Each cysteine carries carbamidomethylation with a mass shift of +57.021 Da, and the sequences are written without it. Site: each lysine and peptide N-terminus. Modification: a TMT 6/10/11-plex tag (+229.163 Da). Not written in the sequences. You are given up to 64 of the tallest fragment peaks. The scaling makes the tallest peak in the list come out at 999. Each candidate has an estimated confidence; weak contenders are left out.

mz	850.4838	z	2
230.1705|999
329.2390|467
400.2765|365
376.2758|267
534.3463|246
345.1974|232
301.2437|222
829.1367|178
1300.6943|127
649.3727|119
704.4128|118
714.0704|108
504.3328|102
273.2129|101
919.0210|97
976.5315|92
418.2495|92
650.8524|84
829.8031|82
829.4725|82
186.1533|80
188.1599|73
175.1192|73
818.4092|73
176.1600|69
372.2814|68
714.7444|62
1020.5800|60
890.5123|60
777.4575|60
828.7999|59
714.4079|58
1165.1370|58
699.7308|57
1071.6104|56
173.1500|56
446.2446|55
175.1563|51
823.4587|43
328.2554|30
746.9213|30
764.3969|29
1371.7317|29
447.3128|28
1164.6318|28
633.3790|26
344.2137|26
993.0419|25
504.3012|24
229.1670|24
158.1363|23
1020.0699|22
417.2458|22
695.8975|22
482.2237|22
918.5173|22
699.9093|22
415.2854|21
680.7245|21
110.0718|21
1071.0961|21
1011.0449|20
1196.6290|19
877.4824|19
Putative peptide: VAPPSESVAEQK (confidence 99%)
Calculated mass: 1698.9558 Da
Explained intensity: 50%
Bonds covered: 7 of 11
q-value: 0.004
Protein: Consortin (Cnst, Q8CBC4)
Order taken from the database: P3-E6, S7-V8
Interpreted peaks: 376.2758 [y1], 504.3328 [y2], 633.3790 [y3], 704.4128 [y4], 890.5123 [y6], 1300.6943 [y10], 650.8524 [y10 2+], 1371.7317 [y11], 329.2390 [b1], 400.2765 [b2], 1196.6290 [b10], 301.2437 [a1], 372.2814 [a2], 230.1705 [tag ion]

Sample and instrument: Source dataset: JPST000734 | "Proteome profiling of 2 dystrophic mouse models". The sample is from Mus musculus. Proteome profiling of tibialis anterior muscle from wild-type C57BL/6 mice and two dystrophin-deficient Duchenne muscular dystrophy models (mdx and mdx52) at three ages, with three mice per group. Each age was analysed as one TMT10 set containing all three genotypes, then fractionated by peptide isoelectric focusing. Sample conditions: strain: C57BL/6 background; material: tibialis anterior muscle; health: mixed: healthy and Duchenne muscular dystrophy models; time: 16 weeks of age; multiplexed genotypes: wild type, mdx, mdx52 (3 mice each); fraction: IEF fraction 55. Proteolytic enzyme: trypsin. The instrument in this experiment was Q Exactive; ions were fragmented by HCD.